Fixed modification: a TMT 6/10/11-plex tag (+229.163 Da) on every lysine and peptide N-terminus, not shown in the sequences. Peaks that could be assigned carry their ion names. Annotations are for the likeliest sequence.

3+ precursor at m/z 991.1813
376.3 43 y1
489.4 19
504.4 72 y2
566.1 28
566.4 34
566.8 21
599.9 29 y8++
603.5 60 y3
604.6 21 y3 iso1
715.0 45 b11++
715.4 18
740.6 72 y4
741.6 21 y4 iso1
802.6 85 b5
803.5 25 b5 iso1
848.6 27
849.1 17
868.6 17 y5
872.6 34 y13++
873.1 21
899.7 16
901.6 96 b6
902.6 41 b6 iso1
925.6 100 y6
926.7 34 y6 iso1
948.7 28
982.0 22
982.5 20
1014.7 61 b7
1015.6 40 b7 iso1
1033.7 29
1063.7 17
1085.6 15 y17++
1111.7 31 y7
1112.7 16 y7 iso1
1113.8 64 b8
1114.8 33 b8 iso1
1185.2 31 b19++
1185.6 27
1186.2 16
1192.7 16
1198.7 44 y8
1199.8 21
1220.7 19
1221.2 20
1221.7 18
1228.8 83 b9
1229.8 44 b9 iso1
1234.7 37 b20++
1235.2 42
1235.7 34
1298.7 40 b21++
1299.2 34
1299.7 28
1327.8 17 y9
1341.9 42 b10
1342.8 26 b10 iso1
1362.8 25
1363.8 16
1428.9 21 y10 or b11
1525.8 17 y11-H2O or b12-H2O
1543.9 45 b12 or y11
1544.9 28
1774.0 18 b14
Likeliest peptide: TENLDVIVN[+0.9840]ISDTESWGQHVQK (fairly confident, 90%)
Modified residues: deamidation on N9; Chemical formula: C124[13C]8H209N31[15N]2O44; Explained intensity: 70%; Bonds covered: 16 of 21; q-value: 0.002; Protein match: Sodium/potassium-transporting ATPase subunit beta-2 (Atp1b2, P14231); Species: Mus musculus; Measured neutral mass: 2970.522 Da; Order not fixed by the main ion series: T1-D5, D12-T13

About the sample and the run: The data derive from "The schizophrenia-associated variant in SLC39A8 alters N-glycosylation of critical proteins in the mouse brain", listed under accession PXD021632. Sample: Mus musculus. The sample: material: cerebral cortex; time: adult; extract: N-glycopeptides (HILIC and multi-lectin enrichment, PNGase F deglycosylated); fraction: 9. Digestion protease: trypsin. Instrument: Orbitrap Fusion Lumos (fragmentation by CID). Fragment m/z values are accurate only to about 0.5.